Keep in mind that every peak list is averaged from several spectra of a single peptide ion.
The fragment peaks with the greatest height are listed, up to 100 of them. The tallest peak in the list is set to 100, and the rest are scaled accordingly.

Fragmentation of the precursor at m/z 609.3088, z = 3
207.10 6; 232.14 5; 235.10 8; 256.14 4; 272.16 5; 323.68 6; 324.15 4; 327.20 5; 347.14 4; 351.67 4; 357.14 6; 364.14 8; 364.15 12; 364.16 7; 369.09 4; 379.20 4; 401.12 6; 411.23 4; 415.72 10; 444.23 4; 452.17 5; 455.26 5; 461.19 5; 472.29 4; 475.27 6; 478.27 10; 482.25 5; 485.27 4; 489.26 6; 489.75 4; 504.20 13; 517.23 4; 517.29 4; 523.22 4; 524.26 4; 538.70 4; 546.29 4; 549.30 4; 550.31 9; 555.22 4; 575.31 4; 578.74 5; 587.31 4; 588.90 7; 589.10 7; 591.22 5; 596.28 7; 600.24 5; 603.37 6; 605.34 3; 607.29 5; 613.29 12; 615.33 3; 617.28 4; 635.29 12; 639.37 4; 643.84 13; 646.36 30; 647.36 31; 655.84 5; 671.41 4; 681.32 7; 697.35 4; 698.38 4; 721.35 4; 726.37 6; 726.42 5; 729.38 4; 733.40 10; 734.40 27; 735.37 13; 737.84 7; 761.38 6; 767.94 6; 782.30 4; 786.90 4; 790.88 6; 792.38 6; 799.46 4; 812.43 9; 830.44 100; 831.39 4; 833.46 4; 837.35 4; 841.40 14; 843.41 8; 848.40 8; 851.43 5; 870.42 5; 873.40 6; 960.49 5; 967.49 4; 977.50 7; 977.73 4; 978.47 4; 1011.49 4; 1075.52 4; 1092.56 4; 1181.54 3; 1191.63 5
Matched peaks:
830.44 → y8
646.36 → y6
504.20 → b5-H2O
643.84 → y12-H2O++
635.29 → b6
364.15 → b3
415.72 → y8++
733.40 → y7
478.27 → y4
812.43 → y8-H2O
235.10 → b2
977.50 → y9
596.28 → y11++
207.10 → a2
323.68 → y6++
489.26 → y9++
232.14 → y2
960.49 → y9-NH3
1191.63 → y11
272.16 → int SAI
607.29 → a6
1092.56 → y10
617.28 → b6-H2O
831.39 → b8-H2O
978.47 → b9-H2O
587.31 → y11-H2O++
549.30 → y5
379.20 → y3
1075.52 → b10-H2O
First choice: SFESAIVN[Deamidated]FPSPAVFGR
Conf.: confident
Other candidates: none in contention
PTMs: deamidation on N8
Matched intensity: 43%
Order not shown by the fragments: S1-F2, S4-I6, G16-R17

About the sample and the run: The sample was sourced from Zea mays. The data were collected using CID fragmentation.